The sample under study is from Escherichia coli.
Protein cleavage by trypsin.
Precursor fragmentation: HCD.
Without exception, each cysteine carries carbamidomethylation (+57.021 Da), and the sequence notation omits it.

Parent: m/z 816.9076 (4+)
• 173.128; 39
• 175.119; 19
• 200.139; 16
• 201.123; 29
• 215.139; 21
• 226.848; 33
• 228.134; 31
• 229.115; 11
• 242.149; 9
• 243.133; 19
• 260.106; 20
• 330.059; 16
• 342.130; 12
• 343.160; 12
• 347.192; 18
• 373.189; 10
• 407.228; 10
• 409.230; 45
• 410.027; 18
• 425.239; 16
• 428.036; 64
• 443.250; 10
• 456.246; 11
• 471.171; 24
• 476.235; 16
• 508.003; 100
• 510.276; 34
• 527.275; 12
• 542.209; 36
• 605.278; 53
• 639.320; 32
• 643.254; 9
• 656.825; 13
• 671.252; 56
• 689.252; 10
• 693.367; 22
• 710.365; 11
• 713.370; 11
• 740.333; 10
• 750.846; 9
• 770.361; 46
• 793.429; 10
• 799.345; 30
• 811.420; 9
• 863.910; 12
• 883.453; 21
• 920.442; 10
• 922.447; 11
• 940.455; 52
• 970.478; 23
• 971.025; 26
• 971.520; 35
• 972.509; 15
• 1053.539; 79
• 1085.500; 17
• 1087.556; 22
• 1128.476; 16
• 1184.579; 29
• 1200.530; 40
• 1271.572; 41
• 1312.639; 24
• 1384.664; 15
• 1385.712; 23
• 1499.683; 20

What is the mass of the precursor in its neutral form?
It comes to 3263.601 Da, via (m/z − 1.00728) × 4.

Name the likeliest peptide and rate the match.
SLIAGHMTEIMQLLNLDLADDSLMETPHR
How sure: very high, 99%

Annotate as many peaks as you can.
- a2, 173.128
- y1, 175.119
- int. LN-CO, 200.139
- b2, 201.123
- int. EI-CO, 215.139
- int. LN, 228.134
- int. QL, 242.149
- int. EI, 243.133
- int. MQ, 260.106
- int. NLD, 343.160
- int. IMQ, 373.189
- y3, 409.230
- int. LNLD, 456.246
- y4, 510.276
- b10^2+, 527.275
- y5, 639.320
- b12^2+, 656.825
- b7, 710.365
- b13^2+, 713.370
- y6, 770.361
- b8, 811.420
- y15^2+, 863.910
- y7, 883.453
- y16^2+, 920.442
- b9-H2O, 922.447
- b9, 940.455
- y8, 970.478
- b10, 1053.539
- y9, 1085.500
- b11, 1184.579
- y10, 1200.530
- y11, 1271.572
- b12, 1312.639
- y12, 1384.664
- y13, 1499.683

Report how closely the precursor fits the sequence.
Error in ppm: +0.7 (calculated m/z 816.9070).

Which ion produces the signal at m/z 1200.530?
The peak at m/z 1200.530 is y10: the last 10 residues (DDSLMETPHR), charge 1+.